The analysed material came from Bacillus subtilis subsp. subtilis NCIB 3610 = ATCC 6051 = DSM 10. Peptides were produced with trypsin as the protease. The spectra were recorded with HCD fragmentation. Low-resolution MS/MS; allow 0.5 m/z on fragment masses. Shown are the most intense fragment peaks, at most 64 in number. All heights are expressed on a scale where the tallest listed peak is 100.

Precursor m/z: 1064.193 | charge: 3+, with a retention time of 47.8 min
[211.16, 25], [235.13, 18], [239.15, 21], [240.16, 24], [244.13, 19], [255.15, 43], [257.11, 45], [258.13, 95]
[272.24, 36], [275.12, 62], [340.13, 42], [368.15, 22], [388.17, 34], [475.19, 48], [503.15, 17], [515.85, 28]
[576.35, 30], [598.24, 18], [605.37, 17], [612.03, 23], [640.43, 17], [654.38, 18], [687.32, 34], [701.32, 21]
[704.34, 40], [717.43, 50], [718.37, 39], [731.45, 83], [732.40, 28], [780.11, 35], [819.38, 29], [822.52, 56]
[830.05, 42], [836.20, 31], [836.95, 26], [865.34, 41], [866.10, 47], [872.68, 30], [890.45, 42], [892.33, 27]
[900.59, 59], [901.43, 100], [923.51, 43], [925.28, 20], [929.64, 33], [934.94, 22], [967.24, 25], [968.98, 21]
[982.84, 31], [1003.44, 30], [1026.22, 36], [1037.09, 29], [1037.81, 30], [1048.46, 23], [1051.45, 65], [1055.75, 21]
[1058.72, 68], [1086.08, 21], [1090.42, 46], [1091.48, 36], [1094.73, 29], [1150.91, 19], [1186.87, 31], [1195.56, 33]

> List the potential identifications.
{"DRLFWTQTFEHPLEYHSLADQTSLQK": 0.99}

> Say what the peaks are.
a(2) = 244.13 | y(2)-H2O = 257.11 | b(2) = 272.24 | y(2) = 275.12 | b(3)-NH3 = 368.15 | y(3) = 388.17 | y(4) = 475.19 | y(5) = 576.35 | b(9)++ = 598.24 | b(5)-NH3 = 701.32 | y(6) = 704.34 | b(11)++ = 731.45 | b(12)++ = 780.11 | y(7) or b(6) = 819.38 | b(13)++ = 836.20 | y(15)++ = 865.34 | b(21)+++ = 872.68 | y(8) = 890.45 | b(14)++ = 901.43 | b(15)++ = 982.84 | y(9) = 1003.44 | b(8) = 1048.46 | b(16)++ = 1051.45 | y(10) = 1090.42 | y(10) isotope = 1091.48 | b(17)++ = 1094.73 | b(18)++ = 1150.91 | y(20)++ or b(19)++ = 1186.87 | b(9) = 1195.56